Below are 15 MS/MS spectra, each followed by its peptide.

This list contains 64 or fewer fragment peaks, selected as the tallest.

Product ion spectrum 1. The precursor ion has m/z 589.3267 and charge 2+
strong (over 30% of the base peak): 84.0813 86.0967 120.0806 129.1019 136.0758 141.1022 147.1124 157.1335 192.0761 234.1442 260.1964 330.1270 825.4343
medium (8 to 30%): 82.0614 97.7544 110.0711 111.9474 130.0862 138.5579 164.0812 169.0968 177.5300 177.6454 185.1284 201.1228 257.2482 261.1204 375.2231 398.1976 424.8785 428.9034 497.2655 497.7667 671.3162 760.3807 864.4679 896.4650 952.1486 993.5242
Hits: {"AIPATYLVDSK": 0.99}
Formula: C54H88N12O17
Mass error: -0.2 ppm
Bonds covered: 5 of 10
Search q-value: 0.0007
From protein: Alkyl hydroperoxide reductase/ Thiol specific antioxidant/ Mal allergen (Fjoh_2010, A5FIC7)
Species: Flavobacterium johnsoniae
Fragment annotation:
147.1124  y1
234.1442  y2
825.4343  y7
896.4650  y8
993.5242  y9
497.2655  y9 2+
185.1284  b2
129.1019  y1-H2O
130.0862  y1-NH3
157.1335  a2
141.1022  int. PA-CO
169.0968  int. PA
84.0813  K-NH3 immonium
86.0967  L/I immonium
136.0758  Y immonium
497.7667  y9 2+ 13C

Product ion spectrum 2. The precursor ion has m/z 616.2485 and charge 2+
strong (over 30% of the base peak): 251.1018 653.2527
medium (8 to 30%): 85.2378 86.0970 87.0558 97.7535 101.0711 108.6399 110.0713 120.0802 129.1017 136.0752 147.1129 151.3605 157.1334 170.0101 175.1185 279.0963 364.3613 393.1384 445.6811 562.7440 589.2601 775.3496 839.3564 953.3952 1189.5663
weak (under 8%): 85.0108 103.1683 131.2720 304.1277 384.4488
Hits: {"DYNSVDM[Oxidation]SER": 0.90}
Formula: C48H74N14O22S
Mass error: +0.1 ppm
Bonds covered: 4 of 9
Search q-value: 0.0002
Fragment annotation:
175.1185  y1
653.2527  y5
839.3564  y7
953.3952  y8
279.0963  b2
393.1384  b3
775.3496  y7-CH4SO
251.1018  a2
87.0558  N immonium
136.0752  Y immonium

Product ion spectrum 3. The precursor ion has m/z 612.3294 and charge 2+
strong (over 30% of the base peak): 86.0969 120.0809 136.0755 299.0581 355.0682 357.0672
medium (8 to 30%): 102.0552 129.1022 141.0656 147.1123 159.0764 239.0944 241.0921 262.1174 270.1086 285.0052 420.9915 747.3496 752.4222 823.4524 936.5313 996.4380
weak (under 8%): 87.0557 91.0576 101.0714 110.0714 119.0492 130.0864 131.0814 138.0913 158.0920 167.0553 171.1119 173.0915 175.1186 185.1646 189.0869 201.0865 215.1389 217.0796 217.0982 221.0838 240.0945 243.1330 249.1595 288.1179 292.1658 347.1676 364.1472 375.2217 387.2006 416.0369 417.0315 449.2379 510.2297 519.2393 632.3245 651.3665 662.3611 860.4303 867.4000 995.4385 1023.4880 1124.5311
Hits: {"ASELATYIVEK": 0.99}
Formula: C55H90N12O19
Mass error: -0.2 ppm
Bonds covered: 7 of 10
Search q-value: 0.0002
Fragment annotation:
147.1123  y1
375.2217  y3
651.3665  y5
752.4222  y6
823.4524  y7
936.5313  y8
159.0764  b2
288.1179  b3
129.1022  y1-H2O
130.0864  y1-NH3
141.0656  b2-H2O
270.1086  b3-H2O
131.0814  a2
449.2379  int. LATY
86.0969  L/I immonium
102.0552  E immonium
136.0755  Y immonium

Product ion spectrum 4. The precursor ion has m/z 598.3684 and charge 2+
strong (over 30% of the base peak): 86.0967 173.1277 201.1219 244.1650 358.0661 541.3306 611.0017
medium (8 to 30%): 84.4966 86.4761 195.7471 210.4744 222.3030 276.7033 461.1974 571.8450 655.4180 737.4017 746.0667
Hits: {"SIELVLPSLPK": 0.90}
Formula: C56H98N12O16
Mass error: -0.1 ppm
Bonds covered: 3 of 10
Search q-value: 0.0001
From protein: GspD-like type II secretion system secretin protein (Fjoh_0618, A5FMB4)
Species: Flavobacterium johnsoniae
Fragment annotation:
244.1650  y2
541.3306  y5
201.1219  b2
173.1277  a2
86.0967  L/I immonium

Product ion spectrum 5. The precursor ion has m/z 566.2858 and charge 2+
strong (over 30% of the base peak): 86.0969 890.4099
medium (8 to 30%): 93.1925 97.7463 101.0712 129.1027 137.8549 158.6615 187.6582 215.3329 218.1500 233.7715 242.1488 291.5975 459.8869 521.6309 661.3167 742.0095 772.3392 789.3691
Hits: {"GALTQEQADAK": 0.90}
Formula: C46H78N14O19
Mass error: +0.2 ppm
Bonds covered: 4 of 10
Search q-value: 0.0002
From protein: Small ribosomal subunit protein bS16 (rpsP, A5FKD9)
Species: Flavobacterium johnsoniae
Fragment annotation:
218.1500  y2
661.3167  y6
789.3691  y7
890.4099  y8
242.1488  b3
129.1027  y1-H2O
772.3392  y7-NH3
101.0712  a2
86.0969  L/I immonium

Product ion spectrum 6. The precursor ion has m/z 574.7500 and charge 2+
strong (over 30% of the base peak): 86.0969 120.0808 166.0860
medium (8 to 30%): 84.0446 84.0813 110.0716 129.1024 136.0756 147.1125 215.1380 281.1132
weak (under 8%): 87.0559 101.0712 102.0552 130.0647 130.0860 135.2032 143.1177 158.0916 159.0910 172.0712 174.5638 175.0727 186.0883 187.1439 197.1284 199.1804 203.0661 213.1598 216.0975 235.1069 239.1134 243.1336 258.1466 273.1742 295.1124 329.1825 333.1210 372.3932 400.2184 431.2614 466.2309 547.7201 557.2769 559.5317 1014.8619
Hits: {"LTNAM[Oxidation]FSSDF": 0.99}
Formula: C50H73N11O18S
Mass error: -0.1 ppm
Bonds covered: 5 of 9
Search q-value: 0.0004
From protein: Uncharacterized protein (Fjoh_4371, A5FBP5)
Species: Flavobacterium johnsoniae
Fragment annotation:
166.0860  y1
281.1132  y2
215.1380  b2
329.1825  b3
400.2184  b4
197.1284  b2-H2O
187.1439  a2
158.0916  int. NA-CO
175.0727  int. SS
186.0883  int. NA
203.0661  int. SD
216.0975  int. TN
235.1069  int. FS
295.1124  int. M[Oxidation]F
333.1210  int. NAM[Oxidation]
86.0969  L/I immonium
87.0559  N immonium
120.0808  F immonium

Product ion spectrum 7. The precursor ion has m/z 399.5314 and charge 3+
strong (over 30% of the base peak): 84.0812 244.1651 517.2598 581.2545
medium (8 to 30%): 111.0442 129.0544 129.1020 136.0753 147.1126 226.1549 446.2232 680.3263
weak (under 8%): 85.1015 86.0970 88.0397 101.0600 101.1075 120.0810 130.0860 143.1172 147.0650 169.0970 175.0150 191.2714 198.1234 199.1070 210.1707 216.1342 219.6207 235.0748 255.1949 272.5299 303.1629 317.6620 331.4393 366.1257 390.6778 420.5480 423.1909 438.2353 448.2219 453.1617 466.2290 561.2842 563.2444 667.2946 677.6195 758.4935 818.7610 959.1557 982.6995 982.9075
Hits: {"KSSYDVASDPK": 0.99}
Formula: C51H81N13O20
Mass error: +0.2 ppm
Bonds covered: 8 of 10
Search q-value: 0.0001
From protein: Peptidoglycan hydrolase (SAMN05444388_11381, A0A1M5UBY8)
Species: Flavobacterium johnsoniae
Fragment annotation:
147.1126  y1
244.1651  y2
446.2232  y4
517.2598  y5
216.1342  b2
303.1629  b3
466.2290  b4
581.2545  b5
680.3263  b6
129.1020  y1-H2O
130.0860  y1-NH3
226.1549  y2-H2O
198.1234  b2-H2O
199.1070  b2-NH3
448.2219  b4-H2O
563.2444  b5-H2O
101.1075  a1
438.2353  a4
453.1617  int. SSYD
84.0812  K-NH3 immonium
88.0397  D immonium
136.0753  Y immonium

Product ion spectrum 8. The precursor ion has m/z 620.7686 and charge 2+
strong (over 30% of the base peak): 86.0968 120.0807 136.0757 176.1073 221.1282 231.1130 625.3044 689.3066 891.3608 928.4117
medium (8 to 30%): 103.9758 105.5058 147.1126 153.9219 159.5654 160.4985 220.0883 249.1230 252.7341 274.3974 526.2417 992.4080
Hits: {"FTTSDYGM[Oxidation]FR": 0.90}
Formula: C55H77N13O18S
Mass error: -0.3 ppm
Bonds covered: 4 of 9
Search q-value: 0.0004
Fragment annotation:
526.2417  y4
689.3066  y5
891.3608  y7
992.4080  y8
249.1230  b2
625.3044  y5-CH4SO
928.4117  y8-CH4SO
231.1130  b2-H2O
221.1282  a2
120.0807  F immonium
136.0757  Y immonium

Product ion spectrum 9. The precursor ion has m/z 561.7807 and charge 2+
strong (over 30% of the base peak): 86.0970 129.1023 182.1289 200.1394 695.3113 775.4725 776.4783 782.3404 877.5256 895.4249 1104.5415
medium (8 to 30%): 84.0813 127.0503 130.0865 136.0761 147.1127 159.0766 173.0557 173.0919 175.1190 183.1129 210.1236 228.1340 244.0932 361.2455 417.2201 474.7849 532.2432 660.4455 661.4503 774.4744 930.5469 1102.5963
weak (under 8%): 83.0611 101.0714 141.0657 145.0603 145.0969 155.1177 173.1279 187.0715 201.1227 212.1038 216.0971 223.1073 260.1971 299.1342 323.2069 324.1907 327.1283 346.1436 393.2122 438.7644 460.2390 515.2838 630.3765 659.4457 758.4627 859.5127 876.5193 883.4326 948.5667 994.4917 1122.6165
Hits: {"QVLSYDNQR": 0.99}
Formula: C47H75N15O17
Mass error: +0.3 ppm
Bonds covered: 7 of 8
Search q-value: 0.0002
Fragment annotation:
175.1190  y1
417.2201  y3
532.2432  y4
695.3113  y5
782.3404  y6
895.4249  y7
994.4917  y8
228.1340  b2
210.1236  b2-H2O
323.2069  b3-H2O
324.1907  b3-NH3
101.0714  a1
200.1394  a2
173.1279  int. LS-CO
183.1129  int. LS-H2O
201.1227  int. LS
86.0970  L/I immonium
136.0761  Y immonium

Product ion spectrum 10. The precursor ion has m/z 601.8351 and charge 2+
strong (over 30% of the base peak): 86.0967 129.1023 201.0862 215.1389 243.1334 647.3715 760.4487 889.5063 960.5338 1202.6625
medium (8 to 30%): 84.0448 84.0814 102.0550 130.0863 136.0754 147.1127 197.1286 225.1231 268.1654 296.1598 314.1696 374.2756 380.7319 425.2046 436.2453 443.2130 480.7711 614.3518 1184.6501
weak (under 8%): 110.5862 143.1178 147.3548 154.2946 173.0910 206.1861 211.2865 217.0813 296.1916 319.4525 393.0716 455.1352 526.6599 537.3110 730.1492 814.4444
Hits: {"ELAELGTDKVK": 0.99}
Formula: C52H91N13O19
Mass error: +0.2 ppm
Bonds covered: 7 of 10
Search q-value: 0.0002
From protein: Carboxypeptidase Q (Fjoh_3518, A5FE42)
Species: Flavobacterium johnsoniae
Fragment annotation:
147.1127  y1
374.2756  y3
647.3715  y6
760.4487  y7
380.7319  y7 2+
960.5338  y9
480.7711  y9 2+
537.3110  y10 2+
243.1334  b2
314.1696  b3
443.2130  b4
129.1023  y1-H2O
130.0863  y1-NH3
436.2453  y8-H2O 2+
225.1231  b2-H2O
296.1598  b3-H2O
425.2046  b4-H2O
102.0550  a1
215.1389  a2
1202.6625  precursor
173.0910  int. AE-CO
201.0862  int. AE
217.0813  int. TD
84.0448  E-H2O immonium
84.0814  K-NH3 immonium
86.0967  L/I immonium

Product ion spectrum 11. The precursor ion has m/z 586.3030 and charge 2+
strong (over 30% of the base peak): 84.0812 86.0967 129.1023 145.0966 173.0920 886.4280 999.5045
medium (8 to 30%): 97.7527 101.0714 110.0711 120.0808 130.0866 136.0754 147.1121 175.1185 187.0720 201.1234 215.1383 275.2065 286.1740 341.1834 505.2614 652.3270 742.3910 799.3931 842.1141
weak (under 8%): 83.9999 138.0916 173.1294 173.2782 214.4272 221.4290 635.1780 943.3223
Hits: {"TALSFFDDKK": 0.99}
Formula: C54H82N12O17
Mass error: -0.5 ppm
Bonds covered: 7 of 9
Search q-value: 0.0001
Fragment annotation:
147.1121  y1
275.2065  y2
505.2614  y4
652.3270  y5
799.3931  y6
886.4280  y7
999.5045  y8
173.0920  b2
286.1740  b3
129.1023  y1-H2O
130.0866  y1-NH3
145.0966  a2
173.1294  int. LS-CO
201.1234  int. LS
84.0812  K-NH3 immonium
86.0967  L/I immonium
120.0808  F immonium

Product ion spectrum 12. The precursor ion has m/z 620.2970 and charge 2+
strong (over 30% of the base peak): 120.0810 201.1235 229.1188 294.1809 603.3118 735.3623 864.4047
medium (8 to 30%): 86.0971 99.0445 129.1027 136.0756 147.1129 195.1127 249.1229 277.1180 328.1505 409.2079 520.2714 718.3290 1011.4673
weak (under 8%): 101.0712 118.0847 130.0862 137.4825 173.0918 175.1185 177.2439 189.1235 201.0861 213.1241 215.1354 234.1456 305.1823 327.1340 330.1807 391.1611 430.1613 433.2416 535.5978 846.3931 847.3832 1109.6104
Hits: {"DLFENTSQASK": 0.99}
Formula: C52H82N14O21
Mass error: +1.3 ppm
Bonds covered: 8 of 10
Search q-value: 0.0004
From protein: Candidate alpha-L-fucosidase Glycoside hydrolase family 95 (Fjoh_3112, A5FF87)
Species: Flavobacterium johnsoniae
Fragment annotation:
147.1129  y1
234.1456  y2
305.1823  y3
433.2416  y4
520.2714  y5
735.3623  y7
864.4047  y8
1011.4673  y9
229.1188  b2
129.1027  y1-H2O
130.0862  y1-NH3
603.3118  y6-H2O
718.3290  y7-NH3
846.3931  y8-H2O
847.3832  y8-NH3
201.1235  a2
249.1229  int. FE-CO
277.1180  int. FE
391.1611  int. FEN
86.0971  L/I immonium
101.0712  Q immonium
120.0810  F immonium

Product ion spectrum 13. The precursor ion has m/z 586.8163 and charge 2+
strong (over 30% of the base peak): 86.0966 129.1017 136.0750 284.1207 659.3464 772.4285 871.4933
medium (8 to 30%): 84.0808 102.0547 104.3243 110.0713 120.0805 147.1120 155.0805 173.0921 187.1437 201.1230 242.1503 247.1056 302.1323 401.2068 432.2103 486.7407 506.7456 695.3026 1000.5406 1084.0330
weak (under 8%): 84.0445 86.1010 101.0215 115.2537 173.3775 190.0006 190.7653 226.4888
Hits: {"ATEVIQLENR": 0.90}
Formula: C49H85N15O18
Mass error: -1.4 ppm
Bonds covered: 4 of 9
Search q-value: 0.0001
From protein: GspD-like type II secretion system secretin protein (Fjoh_0618, A5FMB4)
Species: Flavobacterium johnsoniae
Fragment annotation:
659.3464  y5
772.4285  y6
871.4933  y7
1000.5406  y8
173.0921  b2
302.1323  b3
401.2068  b4
155.0805  b2-H2O
284.1207  b3-H2O
242.1503  int. IQ
84.0445  E-H2O immonium
86.0966  L/I immonium
102.0547  E immonium

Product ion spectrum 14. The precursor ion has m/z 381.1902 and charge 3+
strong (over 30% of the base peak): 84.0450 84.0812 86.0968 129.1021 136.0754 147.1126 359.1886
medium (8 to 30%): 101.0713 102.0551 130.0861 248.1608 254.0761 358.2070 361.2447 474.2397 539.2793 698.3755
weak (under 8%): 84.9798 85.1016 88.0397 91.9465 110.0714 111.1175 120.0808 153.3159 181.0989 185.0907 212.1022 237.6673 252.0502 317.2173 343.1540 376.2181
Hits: {"KMVDEYQTK": 0.99}
Formula: C49H80N12O17S
Mass error: +0.2 ppm
Bonds covered: 5 of 8
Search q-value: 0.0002
Fragment annotation:
147.1126  y1
248.1608  y2
376.2181  y3
539.2793  y4
474.2397  b4
129.1021  y1-H2O
130.0861  y1-NH3
358.2070  y3-H2O
359.1886  y3-NH3
84.0450  E-H2O immonium
84.0812  K-NH3 immonium
88.0397  D immonium
101.0713  Q immonium
102.0551  E immonium
136.0754  Y immonium

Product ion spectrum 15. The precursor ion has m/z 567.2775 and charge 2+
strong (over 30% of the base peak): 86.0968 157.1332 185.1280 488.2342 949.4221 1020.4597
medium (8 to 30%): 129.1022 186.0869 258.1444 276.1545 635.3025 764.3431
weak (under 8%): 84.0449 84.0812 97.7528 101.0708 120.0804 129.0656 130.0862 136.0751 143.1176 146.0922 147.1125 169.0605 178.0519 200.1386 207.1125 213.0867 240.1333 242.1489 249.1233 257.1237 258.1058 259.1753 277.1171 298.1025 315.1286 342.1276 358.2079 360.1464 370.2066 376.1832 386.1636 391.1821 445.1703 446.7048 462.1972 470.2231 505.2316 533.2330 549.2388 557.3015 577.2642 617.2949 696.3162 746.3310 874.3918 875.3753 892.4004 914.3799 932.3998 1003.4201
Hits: {"IAGQEFPDEK": 0.99}
Formula: C50H76N12O18
Mass error: +0.3 ppm
Bonds covered: 9 of 9
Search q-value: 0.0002
From protein: Uncharacterized lipoprotein YddW, UPF0748 family (SAMN05444388_102369, A0A1M5J3A6)
Species: Flavobacterium johnsoniae
Fragment annotation:
147.1125  y1
276.1545  y2
391.1821  y3
488.2342  y4
635.3025  y5
764.3431  y6
892.4004  y7
446.7048  y7 2+
949.4221  y8
1020.4597  y9
185.1280  b2
242.1489  b3
370.2066  b4
129.1022  y1-H2O
130.0862  y1-NH3
258.1444  y2-H2O
470.2231  y4-H2O
617.2949  y5-H2O
746.3310  y6-H2O
874.3918  y7-H2O
875.3753  y7-NH3
932.3998  y8-NH3
157.1332  a2
129.0656  int. AG
186.0869  int. GQ
213.0867  int. PD
249.1233  int. EF-CO
257.1237  int. AGQ
258.1058  int. QE
277.1171  int. EF
315.1286  int. GQE
342.1276  int. PDE
386.1636  int. AGQE
462.1972  int. GQEF
84.0449  E-H2O immonium
84.0812  K-NH3 immonium
86.0968  L/I immonium
101.0708  Q immonium
120.0804  F immonium

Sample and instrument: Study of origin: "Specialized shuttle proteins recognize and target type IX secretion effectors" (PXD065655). Species sampled: Flavobacterium johnsoniae. Peptides were produced with trypsin as the protease. The mass spectrometer used for acquisition was Q Exactive Plus. Fragment m/z values are singly charged equivalents where a charge could be assigned, and as recorded otherwise.